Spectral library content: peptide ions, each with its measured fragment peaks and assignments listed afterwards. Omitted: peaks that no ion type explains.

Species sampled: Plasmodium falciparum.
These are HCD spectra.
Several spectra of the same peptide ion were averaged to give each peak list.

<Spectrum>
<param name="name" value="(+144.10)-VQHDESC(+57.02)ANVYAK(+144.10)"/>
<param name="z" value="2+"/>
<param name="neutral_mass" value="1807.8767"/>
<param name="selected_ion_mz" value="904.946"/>
<ms2>
<ion productMz="110.071" relInt="0.13" ion="imm(H)"/>
<ion productMz="145.109" relInt="0.48" ion="whole tag"/>
<ion productMz="216.182" relInt="0.12" ion="a1"/>
<ion productMz="244.177" relInt="0.29" ion="b1"/>
<ion productMz="291.214" relInt="0.86" ion="y1"/>
<ion productMz="362.252" relInt="0.72" ion="y2"/>
<ion productMz="372.236" relInt="0.49" ion="b2"/>
<ion productMz="381.152" relInt="0.10" ion="int(QHD)"/>
<ion productMz="481.301" relInt="0.27" ion="a3"/>
<ion productMz="509.296" relInt="0.20" ion="b3"/>
<ion productMz="525.315" relInt="1.00" ion="y3"/>
<ion productMz="536.235" relInt="0.11" ion="b8 2+"/>
<ion productMz="593.257" relInt="0.34" ion="b9 2+"/>
<ion productMz="624.323" relInt="0.62" ion="b4"/>
<ion productMz="624.384" relInt="0.23" ion="y4"/>
<ion productMz="642.792" relInt="0.15" ion="b10 2+"/>
<ion productMz="719.334" relInt="0.18" ion="y11 2+"/>
<ion productMz="738.426" relInt="0.27" ion="y5"/>
<ion productMz="753.365" relInt="0.28" ion="b5"/>
<ion productMz="774.355" relInt="0.17" ion="y12-H2O 2+"/>
<ion productMz="774.854" relInt="0.20" ion="y12-NH3 2+"/>
<ion productMz="809.463" relInt="0.23" ion="y6"/>
<ion productMz="840.398" relInt="0.08" ion="b6"/>
<ion productMz="895.939" relInt="0.19" ion="precursor-H2O 2+"/>
<ion productMz="896.434" relInt="0.30" ion="precursor-NH3 2+"/>
<ion productMz="969.493" relInt="0.23" ion="y7"/>
<ion productMz="1056.529" relInt="0.40" ion="y8"/>
<ion productMz="1071.462" relInt="0.09" ion="b8"/>
<ion productMz="1284.575" relInt="0.26" ion="b10"/>
<ion productMz="1300.594" relInt="0.41" ion="y10"/>
<ion productMz="1437.653" relInt="0.30" ion="y11"/>
<ion productMz="1447.643" relInt="0.08" ion="b11"/>
<ion productMz="1548.687" relInt="0.11" ion="y12-NH3"/>
</ms2>
</Spectrum>
Assignment confidence: very strong, 99%

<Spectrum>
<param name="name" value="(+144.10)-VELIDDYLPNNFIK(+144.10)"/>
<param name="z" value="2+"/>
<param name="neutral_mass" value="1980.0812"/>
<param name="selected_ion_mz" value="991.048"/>
<ms2>
<ion productMz="136.076" relInt="0.60" ion="imm(Y)"/>
<ion productMz="145.109" relInt="0.48" ion="whole tag"/>
<ion productMz="183.150" relInt="0.14" ion="int(LP-CO)"/>
<ion productMz="211.144" relInt="0.10" ion="int(LP)"/>
<ion productMz="212.104" relInt="0.20" ion="int(PN)"/>
<ion productMz="216.182" relInt="0.12" ion="a1"/>
<ion productMz="244.178" relInt="0.14" ion="b1"/>
<ion productMz="291.216" relInt="1.00" ion="y1"/>
<ion productMz="326.147" relInt="0.20" ion="int(PNN)"/>
<ion productMz="373.221" relInt="0.52" ion="b2"/>
<ion productMz="404.300" relInt="0.35" ion="y2"/>
<ion productMz="458.312" relInt="0.16" ion="a3"/>
<ion productMz="473.215" relInt="0.18" ion="int(PNNF)"/>
<ion productMz="486.306" relInt="0.87" ion="b3"/>
<ion productMz="551.369" relInt="0.14" ion="y3"/>
<ion productMz="599.392" relInt="0.20" ion="b4"/>
<ion productMz="714.417" relInt="0.22" ion="b5"/>
<ion productMz="829.445" relInt="0.47" ion="b6"/>
<ion productMz="859.483" relInt="0.13" ion="y6-NH3"/>
<ion productMz="876.509" relInt="0.89" ion="y6"/>
<ion productMz="1105.595" relInt="0.08" ion="b8"/>
<ion productMz="1382.707" relInt="0.12" ion="y10"/>
</ms2>
</Spectrum>
Assignment confidence: very strong, 99%

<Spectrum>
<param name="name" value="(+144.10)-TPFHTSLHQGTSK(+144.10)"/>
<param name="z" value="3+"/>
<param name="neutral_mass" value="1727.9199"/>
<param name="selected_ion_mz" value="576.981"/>
<ms2>
<ion productMz="110.071" relInt="0.31" ion="imm(H)"/>
<ion productMz="145.108" relInt="0.11" ion="whole tag"/>
<ion productMz="218.161" relInt="0.11" ion="a1"/>
<ion productMz="246.156" relInt="0.07" ion="b1"/>
<ion productMz="291.215" relInt="0.36" ion="y1"/>
<ion productMz="378.248" relInt="0.26" ion="y2"/>
<ion productMz="399.207" relInt="0.07" ion="b6-H2O 2+"/>
<ion productMz="401.221" relInt="0.13" ion="y6 2+"/>
<ion productMz="479.295" relInt="0.18" ion="y3"/>
<ion productMz="490.279" relInt="0.18" ion="b3"/>
<ion productMz="501.278" relInt="0.07" ion="y8 2+"/>
<ion productMz="518.306" relInt="0.13" ion="y4-H2O"/>
<ion productMz="533.282" relInt="0.13" ion="b8 2+"/>
<ion productMz="536.317" relInt="1.00" ion="y4"/>
<ion productMz="551.802" relInt="0.12" ion="y9 2+"/>
<ion productMz="570.977" relInt="0.38" ion="precursor-H2O 3+"/>
<ion productMz="597.314" relInt="0.09" ion="b9 2+"/>
<ion productMz="599.342" relInt="0.08" ion="a4"/>
<ion productMz="611.327" relInt="0.18" ion="y10-H2O 2+"/>
<ion productMz="620.332" relInt="0.26" ion="y10 2+"/>
<ion productMz="627.338" relInt="0.10" ion="b4"/>
<ion productMz="646.363" relInt="0.27" ion="y5-H2O"/>
<ion productMz="647.349" relInt="0.59" ion="y5-NH3"/>
<ion productMz="664.375" relInt="0.38" ion="y5"/>
<ion productMz="733.386" relInt="0.07" ion="y12-H2O 2+"/>
<ion productMz="733.885" relInt="0.07" ion="y12-NH3 2+"/>
<ion productMz="742.393" relInt="0.28" ion="y12 2+"/>
<ion productMz="797.406" relInt="0.09" ion="b6-H2O"/>
<ion productMz="801.436" relInt="0.22" ion="y6"/>
<ion productMz="910.488" relInt="0.12" ion="b7-H2O"/>
<ion productMz="928.501" relInt="0.08" ion="b7"/>
<ion productMz="1001.549" relInt="0.07" ion="y8"/>
</ms2>
</Spectrum>
Assignment confidence: very strong, 99%

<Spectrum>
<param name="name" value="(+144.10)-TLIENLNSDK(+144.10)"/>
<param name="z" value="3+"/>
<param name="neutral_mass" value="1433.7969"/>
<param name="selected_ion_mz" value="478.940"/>
<ms2>
<ion productMz="102.056" relInt="0.11" ion="imm(E)"/>
<ion productMz="145.110" relInt="0.32" ion="whole tag"/>
<ion productMz="200.141" relInt="0.04" ion="int(NL-CO)"/>
<ion productMz="218.163" relInt="0.07" ion="a1"/>
<ion productMz="226.084" relInt="0.07" ion="int(EN-H2O)"/>
<ion productMz="228.136" relInt="0.03" ion="int(NL)"/>
<ion productMz="244.095" relInt="0.03" ion="int(EN)"/>
<ion productMz="246.159" relInt="0.23" ion="b1"/>
<ion productMz="291.217" relInt="1.00" ion="y1"/>
<ion productMz="331.249" relInt="0.05" ion="a2"/>
<ion productMz="341.234" relInt="0.03" ion="b2-H2O"/>
<ion productMz="359.244" relInt="0.51" ion="b2"/>
<ion productMz="406.245" relInt="0.15" ion="y2"/>
<ion productMz="444.334" relInt="0.13" ion="a3"/>
<ion productMz="472.329" relInt="0.33" ion="b3"/>
<ion productMz="475.267" relInt="0.03" ion="y3-H2O"/>
<ion productMz="493.278" relInt="0.26" ion="y3"/>
<ion productMz="589.311" relInt="0.03" ion="y4-H2O"/>
<ion productMz="590.295" relInt="0.14" ion="y4-NH3"/>
<ion productMz="601.373" relInt="0.25" ion="b4"/>
<ion productMz="607.322" relInt="0.15" ion="y4"/>
<ion productMz="687.422" relInt="0.03" ion="a5"/>
<ion productMz="715.417" relInt="0.24" ion="b5"/>
</ms2>
</Spectrum>
Assignment confidence: very strong, 99%

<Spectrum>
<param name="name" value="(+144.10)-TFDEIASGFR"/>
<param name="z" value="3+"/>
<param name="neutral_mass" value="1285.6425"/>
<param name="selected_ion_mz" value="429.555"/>
<ms2>
<ion productMz="131.082" relInt="0.04" ion="int(AS-CO)"/>
<ion productMz="145.108" relInt="0.15" ion="whole tag"/>
<ion productMz="158.093" relInt="0.18" ion="y1-NH3"/>
<ion productMz="159.077" relInt="0.03" ion="int(AS)"/>
<ion productMz="175.119" relInt="0.34" ion="y1"/>
<ion productMz="177.103" relInt="0.12" ion="int(GF-CO)"/>
<ion productMz="205.098" relInt="0.04" ion="int(GF)"/>
<ion productMz="218.162" relInt="0.16" ion="a1"/>
<ion productMz="246.158" relInt="0.25" ion="b1"/>
<ion productMz="305.162" relInt="0.12" ion="y2-NH3"/>
<ion productMz="322.188" relInt="0.06" ion="y2"/>
<ion productMz="362.184" relInt="0.08" ion="y3-NH3"/>
<ion productMz="379.210" relInt="0.17" ion="y3"/>
<ion productMz="393.227" relInt="0.10" ion="b2"/>
<ion productMz="448.232" relInt="0.05" ion="y4-H2O"/>
<ion productMz="449.216" relInt="0.08" ion="y4-NH3"/>
<ion productMz="466.243" relInt="0.42" ion="y4"/>
<ion productMz="508.254" relInt="1.00" ion="b3"/>
<ion productMz="519.269" relInt="0.21" ion="y5-H2O"/>
<ion productMz="537.280" relInt="0.52" ion="y5"/>
<ion productMz="609.303" relInt="0.12" ion="a4"/>
<ion productMz="637.298" relInt="0.42" ion="b4"/>
<ion productMz="650.364" relInt="0.03" ion="y6"/>
</ms2>
</Spectrum>
Assignment confidence: very strong, 99%

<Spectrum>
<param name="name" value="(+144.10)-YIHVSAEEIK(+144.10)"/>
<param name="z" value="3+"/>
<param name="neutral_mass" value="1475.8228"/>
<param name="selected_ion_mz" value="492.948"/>
<ms2>
<ion productMz="110.072" relInt="0.33" ion="imm(H)"/>
<ion productMz="131.082" relInt="0.04" ion="int(SA-CO)"/>
<ion productMz="136.076" relInt="0.19" ion="imm(Y)"/>
<ion productMz="145.108" relInt="0.21" ion="whole tag"/>
<ion productMz="159.077" relInt="0.05" ion="int(SA)"/>
<ion productMz="173.092" relInt="0.03" ion="int(AE-CO)"/>
<ion productMz="201.087" relInt="0.04" ion="int(AE)"/>
<ion productMz="279.662" relInt="0.19" ion="b3 2+"/>
<ion productMz="291.215" relInt="1.00" ion="y1"/>
<ion productMz="308.173" relInt="0.12" ion="b1"/>
<ion productMz="329.197" relInt="0.03" ion="b4 2+"/>
<ion productMz="363.707" relInt="0.11" ion="b5-H2O 2+"/>
<ion productMz="372.712" relInt="0.10" ion="b5 2+"/>
<ion productMz="404.300" relInt="0.29" ion="y2"/>
<ion productMz="421.258" relInt="0.16" ion="b2"/>
<ion productMz="515.333" relInt="0.09" ion="y3-H2O"/>
<ion productMz="530.322" relInt="0.10" ion="a3"/>
<ion productMz="533.344" relInt="0.06" ion="y3"/>
<ion productMz="558.317" relInt="0.14" ion="b3"/>
<ion productMz="662.387" relInt="0.04" ion="y4"/>
<ion productMz="733.424" relInt="0.03" ion="y5"/>
<ion productMz="820.456" relInt="0.05" ion="y6"/>
</ms2>
</Spectrum>
Assignment confidence: very strong, 99%